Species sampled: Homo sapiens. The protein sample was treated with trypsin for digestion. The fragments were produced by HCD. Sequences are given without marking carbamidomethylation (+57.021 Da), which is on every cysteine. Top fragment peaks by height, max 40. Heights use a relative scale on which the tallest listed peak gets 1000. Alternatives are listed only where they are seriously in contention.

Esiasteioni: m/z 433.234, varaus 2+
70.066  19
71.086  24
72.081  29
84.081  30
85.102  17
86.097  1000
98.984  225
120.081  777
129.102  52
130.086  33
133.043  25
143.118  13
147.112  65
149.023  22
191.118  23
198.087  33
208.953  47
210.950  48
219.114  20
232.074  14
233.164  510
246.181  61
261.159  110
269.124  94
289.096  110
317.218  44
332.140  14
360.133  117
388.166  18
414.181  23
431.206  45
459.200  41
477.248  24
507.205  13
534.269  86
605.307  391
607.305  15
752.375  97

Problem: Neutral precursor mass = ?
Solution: Computed: 864.453 Da. Method: (m/z − 1.00728) × 2.

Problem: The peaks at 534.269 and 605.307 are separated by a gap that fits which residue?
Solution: The gap comes to 71.038. The residue that fits is alanine (A), residue mass 71.037.

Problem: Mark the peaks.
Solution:
147.11 y1 +K
246.18 y2 +V
317.22 y3 +A
477.25 y4 +C
534.27 y5 +G
605.31 y6 +A
752.38 y7 +F
261.16 b2 +LF
129.10 y1-H2O
130.09 y1-NH3
233.16 a2
191.12 internal-FA-CO
219.11 internal-FA
232.07 internal-CA
289.10 internal-AGC
360.13 internal-AGCA
388.17 internal-GCAV
72.08 Imm-V
84.08 Imm-K-NH3
86.10 Imm-L/I
120.08 Imm-F
133.04 Imm-C(cam)

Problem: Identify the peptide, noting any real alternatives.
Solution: LFAGCAVK [99%]